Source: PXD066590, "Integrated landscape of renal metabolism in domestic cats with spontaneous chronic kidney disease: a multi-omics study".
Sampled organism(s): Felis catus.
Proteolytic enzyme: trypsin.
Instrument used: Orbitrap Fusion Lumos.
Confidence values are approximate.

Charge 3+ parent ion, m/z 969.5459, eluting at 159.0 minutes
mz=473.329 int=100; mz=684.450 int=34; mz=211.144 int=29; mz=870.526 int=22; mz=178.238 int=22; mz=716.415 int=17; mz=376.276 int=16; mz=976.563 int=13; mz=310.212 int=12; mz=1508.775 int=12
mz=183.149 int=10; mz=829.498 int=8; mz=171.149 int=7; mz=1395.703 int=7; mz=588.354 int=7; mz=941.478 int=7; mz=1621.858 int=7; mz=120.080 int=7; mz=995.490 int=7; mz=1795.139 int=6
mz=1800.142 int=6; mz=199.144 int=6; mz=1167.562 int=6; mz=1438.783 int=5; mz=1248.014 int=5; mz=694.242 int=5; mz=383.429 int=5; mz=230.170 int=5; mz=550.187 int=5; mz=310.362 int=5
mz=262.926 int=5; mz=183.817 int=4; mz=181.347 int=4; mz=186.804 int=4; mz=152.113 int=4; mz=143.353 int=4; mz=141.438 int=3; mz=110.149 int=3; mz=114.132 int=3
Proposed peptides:
1) VVSLDGNFHPLSELIPLVFIQDPK[TMT6plex] 90%
Modifications: a TMT 6/10/11-plex tag on K24
Calculated mass: 2905.6156 Da
Matched intensity: 59%
Cleavages seen: 9 of 23
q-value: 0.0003
Protein match: Alpha-2-macroglobulin (A2M, A0ABI7YCN6)
Residues: 137-160
Observed mass: 2905.616 Da
Peak identities:
* 376.28 = y1
* 473.33 = y2
* 588.35 = y3
* 716.42 = y4
* 829.50 = y5
* 976.56 = y6
* 199.14 = b2
* 1508.78 = b14
* 1621.86 = b15
* 171.15 = a2
* 183.15 = int(PL-CO)
* 211.14 = int(PL)
* 310.21 = int(PLV)
* 120.08 = imm F
* 230.17 = whole tag